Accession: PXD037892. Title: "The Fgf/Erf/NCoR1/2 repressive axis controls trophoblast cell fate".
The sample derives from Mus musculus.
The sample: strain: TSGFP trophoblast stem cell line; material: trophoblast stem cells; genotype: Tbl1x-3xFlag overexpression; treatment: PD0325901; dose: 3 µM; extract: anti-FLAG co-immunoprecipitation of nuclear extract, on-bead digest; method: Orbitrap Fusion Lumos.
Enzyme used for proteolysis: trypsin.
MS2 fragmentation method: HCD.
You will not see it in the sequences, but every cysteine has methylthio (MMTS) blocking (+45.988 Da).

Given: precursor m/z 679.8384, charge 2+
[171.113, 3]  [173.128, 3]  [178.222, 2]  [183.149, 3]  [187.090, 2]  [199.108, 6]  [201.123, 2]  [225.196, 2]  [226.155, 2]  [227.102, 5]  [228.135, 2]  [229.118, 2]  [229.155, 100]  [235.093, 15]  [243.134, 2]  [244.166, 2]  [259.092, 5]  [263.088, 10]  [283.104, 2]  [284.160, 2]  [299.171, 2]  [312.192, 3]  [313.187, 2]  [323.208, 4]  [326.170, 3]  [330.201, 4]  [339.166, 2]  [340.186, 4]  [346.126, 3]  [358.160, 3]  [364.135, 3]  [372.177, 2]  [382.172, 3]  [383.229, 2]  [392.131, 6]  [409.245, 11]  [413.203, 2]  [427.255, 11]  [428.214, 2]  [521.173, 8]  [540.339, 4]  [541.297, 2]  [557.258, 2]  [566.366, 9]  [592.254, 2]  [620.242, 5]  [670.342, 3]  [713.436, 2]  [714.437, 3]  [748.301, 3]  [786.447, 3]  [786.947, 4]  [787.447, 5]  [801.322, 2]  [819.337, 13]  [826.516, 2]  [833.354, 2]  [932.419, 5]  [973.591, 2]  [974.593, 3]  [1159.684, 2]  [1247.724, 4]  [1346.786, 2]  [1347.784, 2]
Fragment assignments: {"y2+ +PL": 229.155, "y3+ +T": 330.201, "y4+ +P": 427.255, "y5+ +L": 540.339, "b2+ +CL": 263.088, "b3+ +E": 392.131, "b4+ +E": 521.173, "b5+ +V": 620.242, "b6+ +Q": 748.301, "b7+ +A": 819.337, "b8+ +L": 932.419, "y3-H2O+": 312.192, "y4-H2O+": 409.245, "b7-H2O+": 801.322, "a2+": 235.093, "a3+": 364.135, "internal-PT-CO": 171.113, "internal-PT": 199.108, "internal-EV-CO": 201.123, "internal-VQ": 228.135, "internal-EV": 229.118, "internal-LE": 243.134, "internal-EE": 259.092, "internal-VQA": 299.171, "internal-QAL": 313.187, "internal-EEV": 358.160, "internal-LEE": 372.177, "internal-ALPT": 383.229, "internal-EVQA": 428.214}
Rank 1: CLEEVQALPTPL
Estimated confidence: 0.99
PTMs: only the fixed ones | Chemical formula: C59H99N13O19S2 | Calculated monoisotopic mass: 1357.6622 Da | Share of listed intensity explained: 71% | Bond coverage: 9 of 11 | Species: Mus musculus | Measured neutral mass: 1357.662 Da | Stretches of unproven order: C1-L2, P11-L12